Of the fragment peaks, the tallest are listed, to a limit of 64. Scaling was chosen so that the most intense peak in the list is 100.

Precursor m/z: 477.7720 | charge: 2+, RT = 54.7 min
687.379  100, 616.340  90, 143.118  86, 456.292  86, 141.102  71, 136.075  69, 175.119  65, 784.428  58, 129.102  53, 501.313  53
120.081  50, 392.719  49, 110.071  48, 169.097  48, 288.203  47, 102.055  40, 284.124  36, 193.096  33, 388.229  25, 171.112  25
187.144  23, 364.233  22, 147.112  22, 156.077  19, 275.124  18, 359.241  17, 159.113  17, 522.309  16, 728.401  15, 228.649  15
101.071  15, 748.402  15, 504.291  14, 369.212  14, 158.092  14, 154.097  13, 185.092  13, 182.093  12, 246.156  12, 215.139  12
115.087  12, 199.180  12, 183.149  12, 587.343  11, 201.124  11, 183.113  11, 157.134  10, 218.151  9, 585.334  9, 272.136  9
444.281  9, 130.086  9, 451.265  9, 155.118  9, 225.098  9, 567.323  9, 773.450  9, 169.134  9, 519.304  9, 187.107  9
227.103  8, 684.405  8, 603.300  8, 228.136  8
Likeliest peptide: GLPADIVNR
Certainty: confident
Mods: none; Molecular formula: C41H71N13O13; Calculated monoisotopic mass: 953.5294 Da; Cleavages seen: 6 of 8; From protein: Extra-cytoplasmic Solute Receptor protein (bug, Q1LQ67); Organism: Cupriavidus metallidurans; Neutral mass: 953.529 Da
Fragment matches: y1 175.119 | y3 388.229 | y4 501.313 | y5 616.340 | y6 687.379 | y7 784.428 | y7^2 392.719 | b2 171.112 | y1-NH3 158.092 | y2-NH3 272.136 | a2 143.118 | int. PAD 284.124

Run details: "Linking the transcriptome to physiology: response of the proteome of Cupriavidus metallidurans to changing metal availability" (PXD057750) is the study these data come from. The sample was taken from Cupriavidus metallidurans CH34. Conditions of this sample: medium: Tris-buffered mineral salt medium with sodium gluconate. Protease: trypsin. For these measurements the instrument was Orbitrap Exploris 480 and fragmentation was done by HCD.